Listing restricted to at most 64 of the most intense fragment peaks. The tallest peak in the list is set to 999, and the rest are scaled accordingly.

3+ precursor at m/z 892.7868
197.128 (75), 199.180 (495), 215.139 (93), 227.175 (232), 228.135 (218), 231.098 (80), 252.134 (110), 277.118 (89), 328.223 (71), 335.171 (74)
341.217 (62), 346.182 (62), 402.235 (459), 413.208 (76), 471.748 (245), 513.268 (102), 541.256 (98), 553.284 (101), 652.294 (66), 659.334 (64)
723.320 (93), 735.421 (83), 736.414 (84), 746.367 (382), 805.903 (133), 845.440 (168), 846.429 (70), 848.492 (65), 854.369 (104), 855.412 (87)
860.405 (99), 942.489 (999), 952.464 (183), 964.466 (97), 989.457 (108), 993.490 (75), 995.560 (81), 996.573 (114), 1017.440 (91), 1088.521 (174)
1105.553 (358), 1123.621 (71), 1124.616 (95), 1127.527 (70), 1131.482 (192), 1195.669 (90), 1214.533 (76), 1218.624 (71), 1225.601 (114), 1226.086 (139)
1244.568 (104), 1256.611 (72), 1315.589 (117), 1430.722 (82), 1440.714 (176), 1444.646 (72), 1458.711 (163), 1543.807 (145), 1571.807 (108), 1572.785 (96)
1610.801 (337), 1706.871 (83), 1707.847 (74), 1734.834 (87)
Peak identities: y4 at 402.235, y6 +EQ at 659.334, y7 +S at 746.367, y8 +V at 845.440, y9 +P at 942.489, y9++ at 471.748, y10 +Y at 1105.553, y10++ at 553.284, y11 +I at 1218.624, y18++ at 993.490, y22++ at 1225.601, b2 +II at 227.175, b3 +T at 328.223, b8 at 989.457, b9 +V at 1088.521, b11 +PA at 1256.611, b13 +TT at 1458.711, b14 +I at 1571.807, b15 +Y at 1734.834, y5-NH3 at 513.268, b13-H2O at 1440.714, a2 at 199.180, a13 at 1430.722, a14 at 1543.807, a15 at 1706.871, VP internal at 197.128, IT internal at 215.139, TE internal at 231.098
First choice: IITESFFEVPATTIYPVSEQPSAK with a sodium ion in place of a proton (+21.982 Da) (unlocalised), fairly confident, 90%
From protein: Versican core protein (VCAN, P13611)
Residues: 1676-1699
Protein's organism: Homo sapiens

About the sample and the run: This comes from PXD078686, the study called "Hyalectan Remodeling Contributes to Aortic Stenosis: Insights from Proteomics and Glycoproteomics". This sample is of Homo sapiens origin. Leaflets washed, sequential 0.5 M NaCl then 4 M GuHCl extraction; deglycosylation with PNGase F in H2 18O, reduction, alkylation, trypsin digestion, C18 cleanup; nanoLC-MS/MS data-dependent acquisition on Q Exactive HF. Sample conditions: material: aortic valve leaflet; extract: 4 M guanidine hydrochloride extract (core matrisome), deglycosylated. Cleavage enzyme: trypsin. The peptide ions were fragmented by HCD; the mass spectrometer was Q Exactive HF.